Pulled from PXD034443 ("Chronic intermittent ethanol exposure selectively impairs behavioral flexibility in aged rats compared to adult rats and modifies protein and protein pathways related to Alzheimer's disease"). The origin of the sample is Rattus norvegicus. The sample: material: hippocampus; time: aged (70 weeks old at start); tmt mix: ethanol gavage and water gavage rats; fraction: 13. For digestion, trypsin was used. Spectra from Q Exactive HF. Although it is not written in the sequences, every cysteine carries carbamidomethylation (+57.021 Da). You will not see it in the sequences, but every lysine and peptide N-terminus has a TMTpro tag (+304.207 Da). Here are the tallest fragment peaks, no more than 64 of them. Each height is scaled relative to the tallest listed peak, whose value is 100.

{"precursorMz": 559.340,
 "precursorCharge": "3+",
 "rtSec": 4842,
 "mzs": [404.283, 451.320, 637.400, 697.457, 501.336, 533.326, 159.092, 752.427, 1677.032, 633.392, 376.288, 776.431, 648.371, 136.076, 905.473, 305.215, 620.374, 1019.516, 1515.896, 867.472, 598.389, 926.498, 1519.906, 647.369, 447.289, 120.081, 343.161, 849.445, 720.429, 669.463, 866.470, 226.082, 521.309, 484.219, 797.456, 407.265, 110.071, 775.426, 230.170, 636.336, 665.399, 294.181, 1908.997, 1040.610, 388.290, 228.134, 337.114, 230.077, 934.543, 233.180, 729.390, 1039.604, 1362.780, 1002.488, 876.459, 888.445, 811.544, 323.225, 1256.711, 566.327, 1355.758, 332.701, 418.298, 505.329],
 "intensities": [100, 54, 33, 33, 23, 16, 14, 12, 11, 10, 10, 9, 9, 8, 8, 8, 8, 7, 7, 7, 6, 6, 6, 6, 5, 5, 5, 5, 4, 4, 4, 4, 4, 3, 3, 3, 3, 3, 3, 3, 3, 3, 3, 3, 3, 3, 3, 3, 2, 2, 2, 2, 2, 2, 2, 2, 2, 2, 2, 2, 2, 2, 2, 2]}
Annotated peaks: y_1 = 451.320 | y_2 = 637.400 | y_3 = 752.427 | y_4 = 866.470 | b_1 = 404.283 | b_2 = 501.336 | b_3 = 598.389 | b_4 = 697.457 | b_7 = 1039.604 | y_2-NH3 = 620.374 | y_4-NH3 = 849.445 | a_1 = 376.288 | a_4 = 669.463 | LN internal = 228.134 | ND internal = 230.077 | PPV internal = 294.181 | LND internal = 343.161 | PPVL internal = 407.265 | PPVLN internal = 521.309 | PPVLND internal = 636.336 | imm W = 159.092 | cleaved tag = 305.215 | b_7 M+1 = 1040.610
Call: VPPVLNDWK (99%)
Explained intensity: 64%
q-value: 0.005
Protein: Dmx-like 2 (Dmxl2, F1M3W5)
Organism: Rattus norvegicus
Observed mass: 1674.998 Da